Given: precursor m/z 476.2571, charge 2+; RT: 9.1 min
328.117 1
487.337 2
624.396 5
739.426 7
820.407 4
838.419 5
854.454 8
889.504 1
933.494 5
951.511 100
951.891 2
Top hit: PDDHARKI
Estimated probability: 99%
Also possible: -
Mods: none
Chemical formula: C40H66N14O13
Bond coverage: 5 of 7
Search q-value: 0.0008
From protein: Tetratricopeptide repeat protein 17 (TTC17, Q96AE7)
Residues: 581-588
Protein's organism: Homo sapiens
Explained peaks: parent (951.511) | y7 (854.454) | y6 (739.426) | y5 (624.396) | b7 (820.407) | y4 (487.337) | b3 (328.117)

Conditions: Species of origin: Homo sapiens. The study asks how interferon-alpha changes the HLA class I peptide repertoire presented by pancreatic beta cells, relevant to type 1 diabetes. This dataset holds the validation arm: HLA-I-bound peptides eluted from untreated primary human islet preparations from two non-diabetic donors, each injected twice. Sample conditions: material: pancreatic islets; clinical group: non-diabetic donor; treatment: none (untreated); extract: HLA class I-bound peptides (W6/32 immunoprecipitation). Protease digestion: not performed. Note that the instrument was timsTOF SCP.